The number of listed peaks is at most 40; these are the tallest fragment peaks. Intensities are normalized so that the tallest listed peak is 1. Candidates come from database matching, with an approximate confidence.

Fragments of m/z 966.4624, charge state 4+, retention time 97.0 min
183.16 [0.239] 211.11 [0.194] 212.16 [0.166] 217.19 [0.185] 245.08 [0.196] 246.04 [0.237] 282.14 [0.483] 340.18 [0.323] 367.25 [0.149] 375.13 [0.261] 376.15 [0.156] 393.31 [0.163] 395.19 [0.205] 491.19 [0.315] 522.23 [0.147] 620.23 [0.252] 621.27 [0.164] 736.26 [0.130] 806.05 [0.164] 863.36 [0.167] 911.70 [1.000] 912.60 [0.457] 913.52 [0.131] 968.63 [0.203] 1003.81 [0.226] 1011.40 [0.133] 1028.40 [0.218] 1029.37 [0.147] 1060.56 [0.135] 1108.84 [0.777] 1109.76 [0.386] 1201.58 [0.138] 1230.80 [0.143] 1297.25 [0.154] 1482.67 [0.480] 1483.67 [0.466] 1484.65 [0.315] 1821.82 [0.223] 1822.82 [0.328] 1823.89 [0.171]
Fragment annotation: y3 393.31, y4 522.23, y7 863.36, y12 1482.67, y13 2+ 806.05, y15 1821.82, y15 2+ 911.70, y17 2+ 1003.81, y18 2+ 1060.56, y19 2+ 1108.84, b6 736.26, b8 1028.40, b8-NH3 1011.40, y2 or b2 246.04, b3 or y3-H2O 375.13, y21 2+ or b21-H2O 2+ 1230.80, b8 isotope 1029.37, y12 isotope 1483.67
Interpretation: MNEVDFYEPFMDEPIAIPNKPYTEEELVEFVK - firm, 99%
PTMs: none; Mass error: +4.1 ppm; Matched intensity: 50%; Bond coverage: 11 of 31; Organism: Homo sapiens; Stretches of unproven order: M1-F6, Y7-E8, P9-E13, A16-I17, P18-N19, P21-E25, E26-V28, F30-K32

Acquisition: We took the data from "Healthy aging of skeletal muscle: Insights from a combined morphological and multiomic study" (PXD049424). The material is from Homo sapiens. Recorded for this sample: material: skeletal muscle biopsy; clinical group: healthy (no neuromuscular disorder); extract: whole tissue protein lysate, tryptic digest. Protein cleavage by trypsin. The fragmentation method was HCD, and the measurements were made on Orbitrap Fusion Lumos. Low-resolution MS/MS; allow 0.5 m/z on fragment masses.